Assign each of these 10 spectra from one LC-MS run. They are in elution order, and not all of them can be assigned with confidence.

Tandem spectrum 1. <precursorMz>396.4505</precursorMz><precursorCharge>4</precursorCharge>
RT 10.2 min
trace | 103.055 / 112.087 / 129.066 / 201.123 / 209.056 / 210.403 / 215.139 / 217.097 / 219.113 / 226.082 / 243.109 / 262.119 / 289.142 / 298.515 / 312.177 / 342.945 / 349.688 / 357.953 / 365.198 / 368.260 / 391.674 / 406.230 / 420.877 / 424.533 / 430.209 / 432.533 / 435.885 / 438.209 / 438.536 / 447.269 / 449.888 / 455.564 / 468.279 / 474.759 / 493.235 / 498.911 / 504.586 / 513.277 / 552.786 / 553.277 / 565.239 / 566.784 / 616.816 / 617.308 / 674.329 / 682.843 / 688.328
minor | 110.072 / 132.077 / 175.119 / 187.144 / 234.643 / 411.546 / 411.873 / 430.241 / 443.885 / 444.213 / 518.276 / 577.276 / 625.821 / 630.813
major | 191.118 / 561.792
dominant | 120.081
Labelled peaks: 175.119: y1 +R, 468.279: y3 +HR, 234.643: y3++, 349.688: y5++ +TE, 406.230: y6++ +L, 474.759: y7++ +H, 518.276: y8++ +S, 561.792: y9++ +S, 625.821: y10++ +Q, 682.843: y11++ +N, 455.564: y11+++, 504.586: y12+++ +F, 219.113: b2 +AF, 552.786: y9-H2O++, 553.277: y9-NH3++, 616.816: y10-H2O++, 617.308: y10-NH3++, 674.329: y11-NH3++, 191.118: a2, 187.144: int LT-CO, 215.139: int LT, 243.109: int NQ, 262.119: int FN, 110.072: H immonium, 112.087: R-NH3 immonium, 120.081: F immonium
Proposed peptides:
* AFNQSSHLTEHRR, probability 99%

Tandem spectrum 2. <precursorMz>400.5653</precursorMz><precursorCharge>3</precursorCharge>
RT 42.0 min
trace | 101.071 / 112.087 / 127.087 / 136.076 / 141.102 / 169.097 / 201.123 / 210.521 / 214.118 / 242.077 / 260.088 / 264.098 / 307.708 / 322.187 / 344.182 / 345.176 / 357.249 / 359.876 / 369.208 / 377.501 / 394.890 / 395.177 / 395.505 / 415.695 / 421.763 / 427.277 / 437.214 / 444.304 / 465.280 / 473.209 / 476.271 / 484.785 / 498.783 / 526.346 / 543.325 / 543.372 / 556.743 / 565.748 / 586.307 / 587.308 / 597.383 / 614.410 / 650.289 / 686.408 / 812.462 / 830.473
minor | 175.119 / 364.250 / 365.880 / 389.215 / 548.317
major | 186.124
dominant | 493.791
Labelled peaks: 175.119: y1 +R, 444.304: y3 +LR, 543.372: y4 +V, 614.410: y5 +A, 307.708: y5++, 364.250: y6++ +I, 421.763: y7++ +D, 465.280: y8++ +S, 493.791: y9++ +G, 543.325: y10++ +V, 214.118: b2 +NV, 427.277: y3-NH3, 526.346: y4-NH3, 597.383: y5-NH3, 484.785: y9-H2O++, 186.124: a2, 394.890: precursor-NH3+++, 242.077: int GSD-H2O, 260.088: int GSD, 112.087: R-NH3 immonium
Proposed peptides:
* NVGSDIAVLRR, probability 99%

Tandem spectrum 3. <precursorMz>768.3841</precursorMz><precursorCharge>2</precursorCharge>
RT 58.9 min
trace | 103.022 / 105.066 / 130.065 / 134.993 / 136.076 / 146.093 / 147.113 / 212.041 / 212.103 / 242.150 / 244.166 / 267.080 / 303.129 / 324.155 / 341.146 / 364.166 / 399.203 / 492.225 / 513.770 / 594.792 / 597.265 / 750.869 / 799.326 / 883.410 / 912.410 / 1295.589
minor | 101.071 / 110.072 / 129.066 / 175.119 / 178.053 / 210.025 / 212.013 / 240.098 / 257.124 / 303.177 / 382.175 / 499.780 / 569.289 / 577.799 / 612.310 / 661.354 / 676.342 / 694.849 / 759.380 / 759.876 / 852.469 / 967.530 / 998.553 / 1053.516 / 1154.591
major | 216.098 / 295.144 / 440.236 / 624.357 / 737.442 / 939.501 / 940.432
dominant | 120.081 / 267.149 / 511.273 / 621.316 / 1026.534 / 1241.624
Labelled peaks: 175.119: y1 +R, 303.177: y2 +Q, 440.236: y3 +H, 511.273: y4 +A, 624.357: y5 +I, 737.442: y6 +L, 852.469: y7 +D, 939.501: y8 +S, 1026.534: y9 +S, 513.770: y9++, 1154.591: y10 +Q, 577.799: y10++, 1241.624: y11 +S, 621.316: y11++, 694.849: y12++ +F, 295.144: b2 +FF, 382.175: b3 +S, 597.265: b5 +QS, 799.326: b7 +SD, 912.410: b8 +L, 569.289: y10-NH3++, 612.310: y11-H2O++, 364.166: b3-H2O, 492.225: b4-H2O, 267.149: a2, 759.380: precursor-H2O++, 759.876: precursor-NH3++, 216.098: int SQ, 303.129: int SQS, 101.071: Q immonium, 110.072: H immonium, 120.081: F immonium
Proposed peptides:
* FFSQSSDLIAHQR, probability 99%

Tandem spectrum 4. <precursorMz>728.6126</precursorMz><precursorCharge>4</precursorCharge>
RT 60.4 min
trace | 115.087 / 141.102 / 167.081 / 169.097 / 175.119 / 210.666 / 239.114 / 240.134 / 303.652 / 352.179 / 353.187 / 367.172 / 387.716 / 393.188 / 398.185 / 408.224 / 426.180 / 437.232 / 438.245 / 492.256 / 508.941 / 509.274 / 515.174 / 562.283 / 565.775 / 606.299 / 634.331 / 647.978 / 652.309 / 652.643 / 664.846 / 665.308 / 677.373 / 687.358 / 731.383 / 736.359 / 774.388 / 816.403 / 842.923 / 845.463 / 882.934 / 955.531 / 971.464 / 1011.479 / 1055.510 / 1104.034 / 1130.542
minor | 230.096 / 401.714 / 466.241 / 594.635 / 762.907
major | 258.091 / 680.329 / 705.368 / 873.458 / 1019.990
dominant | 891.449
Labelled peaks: 175.119: y1 +R, 955.531: y9, 664.846: y12++ +C[+57.0215]GR, 762.907: y14++ +PV, 508.941: y14+++, 842.923: y15++ +C[+57.0215], 562.283: y15+++, 891.449: y16++ +P, 594.635: y16+++, 971.464: y17++ +C[+57.0215], 647.978: y17+++, 1019.990: y18++ +P, 680.329: y18+++, 1055.510: y19++ +A, 1104.034: y20++ +P, 736.359: y20+++, 239.114: b2 +TH, 367.172: b3 +Q, 466.241: b4 +V, 634.331: b6 +PA, 705.368: b7 +A, 353.187: b7++, 401.714: b8++ +P, 873.458: b9 +A, 437.232: b9++, 1130.542: b11 +PC[+57.0215], 565.775: b11++, 882.934: y16-NH3++, 1011.479: y18-NH3++, 687.358: b7-H2O, 438.245: a4, 677.373: a7, 845.463: a9, 141.102: int PA-CO, 169.097: int PA, 230.096: int PC[+57.0215]-CO, 240.134: int PAA, 258.091: int PC[+57.0215], 408.224: int PAAPA, 426.180: int PAPC[+57.0215], 515.174: int PC[+57.0215]PC[+57.0215]
Proposed peptides:
* THQVPAAPAPC[+57.0215]PC[+57.0215]PVC[+57.0215]GRPLANQGSLR, probability 99%

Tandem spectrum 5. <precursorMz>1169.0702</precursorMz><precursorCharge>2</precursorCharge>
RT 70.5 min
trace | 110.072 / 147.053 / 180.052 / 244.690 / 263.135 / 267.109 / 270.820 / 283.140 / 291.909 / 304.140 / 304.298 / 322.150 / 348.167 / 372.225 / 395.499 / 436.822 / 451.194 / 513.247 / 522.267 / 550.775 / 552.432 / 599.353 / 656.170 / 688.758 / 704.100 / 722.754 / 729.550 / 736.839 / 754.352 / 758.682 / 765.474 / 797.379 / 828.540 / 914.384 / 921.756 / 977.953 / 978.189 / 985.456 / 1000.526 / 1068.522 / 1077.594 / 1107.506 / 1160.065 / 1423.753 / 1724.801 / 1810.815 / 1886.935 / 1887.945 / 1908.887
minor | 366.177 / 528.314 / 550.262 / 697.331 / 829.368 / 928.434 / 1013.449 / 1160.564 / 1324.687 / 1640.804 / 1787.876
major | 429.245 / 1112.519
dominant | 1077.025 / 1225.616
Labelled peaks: 372.225: y3 +PQK, 429.245: y4 +G, 528.314: y5 +V, 599.353: y6 +A, 1225.616: y13, 1324.687: y14 +V, 1423.753: y15 +V, 1640.804: y17 +GC[+57.0215], 1787.876: y18 +F, 1886.935: y19 +V, 1077.025: y21++ +HE, 322.150: b3 +SPH, 451.194: b4 +E, 550.262: b5 +V, 697.331: b6 +F, 754.352: b7 +G, 914.384: b8 +C[+57.0215], 1013.449: b9 +V, 1112.519: b10 +V, 1908.887: b19, 1068.522: y21-NH3++, 304.140: b3-H2O, 522.267: a5, 985.456: a9, 1160.065: precursor-H2O++, 1160.564: precursor-NH3++, 267.109: int HE, 283.140: int GPQ, 348.167: int HEV-H2O, 366.177: int HEV, 513.247: int HEVF, 110.072: H immonium
Proposed peptides:
* SPHEVFGC[+57.0215]VVPEGGSQAAVGPQK, probability 99%

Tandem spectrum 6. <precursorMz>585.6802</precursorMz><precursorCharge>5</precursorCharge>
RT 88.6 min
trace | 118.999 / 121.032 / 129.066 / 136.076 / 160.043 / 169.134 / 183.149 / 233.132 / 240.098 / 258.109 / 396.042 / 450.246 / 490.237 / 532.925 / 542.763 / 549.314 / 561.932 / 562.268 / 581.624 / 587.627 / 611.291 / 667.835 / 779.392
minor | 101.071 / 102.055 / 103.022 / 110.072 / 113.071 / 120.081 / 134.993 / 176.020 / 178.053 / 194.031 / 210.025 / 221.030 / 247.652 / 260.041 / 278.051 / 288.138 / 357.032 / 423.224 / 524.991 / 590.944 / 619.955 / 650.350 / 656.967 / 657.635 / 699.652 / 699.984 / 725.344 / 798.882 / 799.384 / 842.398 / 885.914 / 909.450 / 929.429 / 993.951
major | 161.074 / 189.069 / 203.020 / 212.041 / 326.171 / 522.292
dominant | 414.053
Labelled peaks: 542.763: y9++, 611.291: y10++ +H, 667.835: y11++ +L, 725.344: y12++ +D, 798.882: y13++ +F, 532.925: y13+++, 842.398: y14++ +S, 561.932: y14+++, 885.914: y15++ +S, 590.944: y15+++, 929.429: y16++ +S, 619.955: y16+++, 993.951: y17++ +E, 189.069: b2 +GM, 288.138: b3 +V, 161.074: a2, 326.171: int PLD, 423.224: int PLDP, 522.292: int PLDPV, 650.350: int PLDPVQ, 101.071: Q immonium, 102.055: E immonium, 110.072: H immonium, 120.081: F immonium, 562.268: y14+++ M+1, 799.384: y13++ M+1
Proposed peptides:
* GMVPLDPVQESSSFDLHHEATQSHFK at M+1, probability 90%

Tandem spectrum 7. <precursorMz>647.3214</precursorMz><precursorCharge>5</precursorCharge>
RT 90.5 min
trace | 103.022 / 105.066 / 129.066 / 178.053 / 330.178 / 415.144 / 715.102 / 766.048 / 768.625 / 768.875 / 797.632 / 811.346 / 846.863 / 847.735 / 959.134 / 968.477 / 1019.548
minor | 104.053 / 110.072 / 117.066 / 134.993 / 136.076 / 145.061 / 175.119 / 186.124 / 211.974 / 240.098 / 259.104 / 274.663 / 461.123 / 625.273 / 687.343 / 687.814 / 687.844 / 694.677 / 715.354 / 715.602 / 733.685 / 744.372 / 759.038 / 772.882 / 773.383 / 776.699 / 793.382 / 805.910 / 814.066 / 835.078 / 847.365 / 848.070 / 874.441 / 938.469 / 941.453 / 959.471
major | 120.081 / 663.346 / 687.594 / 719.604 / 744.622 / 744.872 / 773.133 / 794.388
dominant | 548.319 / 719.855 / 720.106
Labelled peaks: 175.119: y1 +R, 548.319: y4 +PIY, 274.663: y4++, 663.346: y5 +D, 794.388: y6 +M, 941.453: y7 +F, 805.910: y13++, 874.441: y14++ +H, 938.469: y15++ +Q, 835.078: y22+++, 959.134: y25+++ +ESR, 145.061: b2 +GS, 259.104: b3 +N, 117.066: a2, 104.053: M immonium, 110.072: H immonium, 120.081: F immonium, 136.076: Y immonium, 959.471: y25+++ M+1
Proposed peptides:
* GSNVESRPASDGSLQHARPTPFFMDPIYR, probability 90%

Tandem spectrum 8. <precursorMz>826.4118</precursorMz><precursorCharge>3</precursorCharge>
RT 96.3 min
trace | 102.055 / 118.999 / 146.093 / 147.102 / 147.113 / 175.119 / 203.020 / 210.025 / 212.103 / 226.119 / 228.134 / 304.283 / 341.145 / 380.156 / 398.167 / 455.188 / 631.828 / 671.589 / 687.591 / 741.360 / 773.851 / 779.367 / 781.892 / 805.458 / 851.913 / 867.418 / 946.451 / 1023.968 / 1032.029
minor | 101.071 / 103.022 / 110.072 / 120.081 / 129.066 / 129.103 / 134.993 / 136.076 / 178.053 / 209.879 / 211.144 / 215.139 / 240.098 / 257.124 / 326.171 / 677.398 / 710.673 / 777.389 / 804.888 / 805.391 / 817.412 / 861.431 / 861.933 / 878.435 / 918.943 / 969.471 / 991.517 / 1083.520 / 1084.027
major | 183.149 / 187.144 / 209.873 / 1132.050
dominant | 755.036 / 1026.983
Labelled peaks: 175.119: y1 +R, 804.888: y13++, 861.431: y14++ +I, 918.943: y15++ +D, 969.471: y16++ +T, 1026.983: y17++ +D, 1083.520: y18++ +I, 1132.050: y19++ +P, 755.036: y19+++, 215.139: b2 +TL, 187.144: a2, 326.171: int PID, 101.071: Q immonium, 102.055: E immonium, 120.081: F immonium, 805.391: y13++ M+1, 861.933: y14++ M+1, 1084.027: y18++ M+1
Proposed peptides:
* TLPIDTDIQNSSEENRLFTQR, probability 90%

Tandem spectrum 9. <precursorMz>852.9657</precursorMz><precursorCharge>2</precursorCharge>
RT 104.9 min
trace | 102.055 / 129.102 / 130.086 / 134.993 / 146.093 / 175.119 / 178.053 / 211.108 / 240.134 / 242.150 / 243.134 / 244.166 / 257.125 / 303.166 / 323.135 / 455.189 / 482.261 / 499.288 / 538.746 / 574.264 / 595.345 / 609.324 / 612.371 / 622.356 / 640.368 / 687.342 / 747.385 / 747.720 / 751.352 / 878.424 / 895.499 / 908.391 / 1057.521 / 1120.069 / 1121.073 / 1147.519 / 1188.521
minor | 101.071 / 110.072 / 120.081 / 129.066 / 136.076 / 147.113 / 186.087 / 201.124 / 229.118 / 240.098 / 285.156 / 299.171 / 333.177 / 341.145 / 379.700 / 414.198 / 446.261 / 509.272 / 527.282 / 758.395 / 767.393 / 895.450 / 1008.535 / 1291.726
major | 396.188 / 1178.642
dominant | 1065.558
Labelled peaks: 147.113: y1 +K, 333.177: y3 +GE, 446.261: y4 +L, 609.324: y5 +Y, 767.393: y7 +GT, 895.450: y8 +Q, 1008.535: y9 +L, 1065.558: y10 +G, 1178.642: y11 +I, 1291.726: y12 +L, 229.118: b2 +EV, 414.198: b4 +GQ, 527.282: b5 +L, 640.368: b6 +I, 129.102: y1-H2O, 130.086: y1-NH3, 878.424: y8-NH3, 211.108: b2-H2O, 396.188: b4-H2O, 509.272: b5-H2O, 622.356: b6-H2O, 102.055: a1, 201.124: a2, 499.288: a5, 612.371: a6, 186.087: int GQ, 242.150: int QL, 285.156: int VGQ, 299.171: int GQL, 101.071: Q immonium, 136.076: Y immonium
Proposed peptides:
* EVGQLIGLQGTYLGEK, probability 99%
Apparently also in the isolation window: DRPSSAMYPAAILENGQPPNFQR (3+, m/z 853.76): 175.119: y1, 758.395: y6, 908.391: b8, 1057.521: y9, 1147.519: b11

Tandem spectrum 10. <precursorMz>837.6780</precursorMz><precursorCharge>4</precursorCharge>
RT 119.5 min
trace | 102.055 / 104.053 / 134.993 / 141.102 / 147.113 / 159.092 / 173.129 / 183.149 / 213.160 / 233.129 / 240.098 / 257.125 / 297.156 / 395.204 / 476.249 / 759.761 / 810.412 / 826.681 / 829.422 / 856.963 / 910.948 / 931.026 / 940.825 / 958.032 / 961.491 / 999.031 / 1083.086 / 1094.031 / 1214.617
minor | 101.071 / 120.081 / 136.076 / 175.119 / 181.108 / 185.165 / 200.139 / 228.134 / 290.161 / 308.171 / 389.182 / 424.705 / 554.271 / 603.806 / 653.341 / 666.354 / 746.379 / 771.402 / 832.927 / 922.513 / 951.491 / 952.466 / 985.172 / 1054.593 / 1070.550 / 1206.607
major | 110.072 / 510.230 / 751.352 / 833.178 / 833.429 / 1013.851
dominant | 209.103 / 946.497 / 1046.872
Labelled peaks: 175.119: y1 +R, 999.031: y16++, 666.354: y16+++, 771.402: y19+++ +SLD, 946.497: y24+++, 1013.851: y26+++ +SD, 1046.872: y27+++ +V, 1070.550: y28+++ +A, 209.103: b2 +HA, 308.171: b3 +V, 395.204: b4 +S, 510.230: b5 +D, 290.161: b3-H2O, 181.108: a2, 832.927: precursor-H2O++++, 833.178: precursor-NH3++++, 185.165: int VL-CO, 200.139: int LN-CO, 213.160: int VL, 228.134: int LN, 102.055: E immonium, 110.072: H immonium, 833.429: precursor-NH3++++ M+1
Proposed peptides:
* HAVSDPSILDSLDLNEDEREVLINNINRR at M+1, probability 30%
* HAVSDPSILDSLDLNEDEREVLINN[+0.9840]INRR, probability 20%
* HAVSDPSILDSLDLNEDEREVLIN[+0.9840]NINRR, probability 20%
* HAVSDPSILDSLDLN[+0.9840]EDEREVLINNINRR, probability 10%
* something else, probability 20%

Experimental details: This one is from Homo sapiens. The sample: strain: U2OS; material: cells; method: Q Exactive HF. The protein sample was treated with trypsin for digestion. Fragmentation: HCD.